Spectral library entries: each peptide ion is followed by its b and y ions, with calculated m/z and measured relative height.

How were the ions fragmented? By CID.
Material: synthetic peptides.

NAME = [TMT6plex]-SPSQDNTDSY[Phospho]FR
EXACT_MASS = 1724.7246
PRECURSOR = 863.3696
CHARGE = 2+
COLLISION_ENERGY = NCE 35
 m/z (Th)  Relative annotation
  1551.62         6       b11
  1409.54        36       y11
  1404.55         2       b10
  1312.48        12       y10
  1161.52         5        b9
  1097.39         9        y8
  1074.49        88        b8
   982.37        64        y7
   959.46         6        b7
   868.32         3        y6
   767.28         8        y5
   744.37        80        b5
   705.27         9     y11++
   652.25       100        y4
   629.35        10        b4
   565.22         4        y3
   501.29         4        b3
   414.26         4        b2
   322.19         2        y2
   317.20        24        b1
//

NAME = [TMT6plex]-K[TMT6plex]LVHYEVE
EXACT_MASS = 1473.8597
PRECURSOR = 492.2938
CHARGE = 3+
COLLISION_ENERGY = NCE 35
 m/z (Th)  Relative annotation
   664.41        28      b7++
   614.88       100      b6++
   550.36        10      b5++
   539.23         2        y4
   468.82        40      b4++
   400.29        10      b3++
   376.17         1        y3
   247.13        10        y2
   148.06         2        y1
//

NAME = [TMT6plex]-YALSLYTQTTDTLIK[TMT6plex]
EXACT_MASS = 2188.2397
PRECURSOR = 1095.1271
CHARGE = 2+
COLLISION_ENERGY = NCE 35
 m/z (Th)  Relative annotation
  1813.98        34       b14
  1797.02        18       y14
  1725.98        17       y13
  1700.89        11       b13
  1612.90        51       y12
  1587.81         9       b12
  1525.87        35       y11
  1486.76        64       b11
  1412.78        81       y10
  1371.74         9       b10
  1270.69        25        b9
  1249.72        81        y9
  1169.64        34        b8
  1148.67        17        y8
  1041.58        47        b7
  1020.61        50        y7
   940.53        96        b6
   919.57        30        y6
   899.01         2     y14++
   863.50         2     y13++
   818.52        26        y5
   777.47        72        b5
   763.44         1     y11++
   703.49       100        y4
   664.39        65        b4
   625.36         1      y9++
   602.44        14        y3
   577.35        62        b3
   489.36        45        y2
   464.27        55        b2
   393.23        25        b1
   376.28        66        y1
//

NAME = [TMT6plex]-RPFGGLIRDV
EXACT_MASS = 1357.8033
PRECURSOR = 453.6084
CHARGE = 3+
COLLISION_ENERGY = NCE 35
 m/z (Th)  Relative annotation
   729.43        67        y7
   502.30        67        y4
   485.81       100      b7++
   429.26        33      b6++
//

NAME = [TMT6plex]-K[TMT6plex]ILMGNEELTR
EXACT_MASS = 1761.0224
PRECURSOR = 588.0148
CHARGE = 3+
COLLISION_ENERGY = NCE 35
 m/z (Th)  Relative annotation
  1175.61         5       y10
  1062.52        11        y9
   949.44        19        y8
   944.64         1        b4
   818.40        23        y7
   813.60         4        b3
   794.46        27     b10++
   761.38         5        y6
   743.94        36      b9++
   700.51         3        b2
   687.40       100      b8++
   647.34         3        y5
   622.88        50      b7++
   558.35        22      b6++
   518.29        18        y4
   501.33         9      b5++
   472.82        19      b4++
   407.30        49      b3++
   389.25        16        y3
   350.76        30      b2++
   294.22        16      b1++
   276.17         1        y2
   259.65         3      y4++
   175.12         4        y1
//

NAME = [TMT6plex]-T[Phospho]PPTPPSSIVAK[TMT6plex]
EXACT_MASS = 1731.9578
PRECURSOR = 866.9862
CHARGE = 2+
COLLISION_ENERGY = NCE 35
 m/z (Th)  Relative annotation
  1357.70         1       b11
  1322.79       100       y11
  1286.66         1       b10
  1225.74         2       y10
  1128.68         2        y9
  1027.63        14        y8
   706.34         2        b4
   661.90        24     y11++
   546.38         2        y3
   514.32         2      y8++
   447.31         2        y2
   411.18        31        b1
   376.28         2        y1
//

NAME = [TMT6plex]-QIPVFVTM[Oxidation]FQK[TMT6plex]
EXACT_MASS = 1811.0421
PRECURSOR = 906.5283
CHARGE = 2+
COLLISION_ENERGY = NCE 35
 m/z (Th)  Relative annotation
  1454.83        12       y10
  1436.78         5       b10
  1341.74        98        y9
  1308.72         2        b9
  1244.69         5        y8
  1161.65         3        b8
  1145.62        14        y7
  1014.62         8        b7
   998.55         8        y6
   913.57        10        b6
   814.50        24        b5
   798.44        11        y4
   727.92         5     y10++
   671.38         2      y9++
   667.43        20        b4
   651.40        17        y3
   573.31         2      y7++
   568.37         3        b3
   504.33         7        y2
   471.31       100        b2
   450.25         1      y5++
   376.28         9        y1
   358.23        67        b1
//

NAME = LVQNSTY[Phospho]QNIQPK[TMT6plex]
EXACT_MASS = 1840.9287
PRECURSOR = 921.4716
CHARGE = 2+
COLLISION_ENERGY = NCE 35
 m/z (Th)  Relative annotation
  1501.72         2       y10
  1466.67         3       b12
  1387.68         5        y9
  1369.61        39       b11
  1300.65         6        y8
  1241.56        24       b10
  1199.60         5        y7
  1128.47         6        b9
  1014.43         8        b8
   956.57         9        y6
   886.37        22        b7
   864.93         9     y12++
   828.51        11        y5
   815.40        16     y11++
   751.37         6     y10++
   714.47         6        y4
   694.34         2      y9++
   650.83         1      y8++
   643.34         3        b6
   601.39        36        y3
   600.30         3      y7++
   542.29         3        b5
   473.33       100        y2
   455.26         3        b4
   376.28        18        y1
   341.22         1        b3
//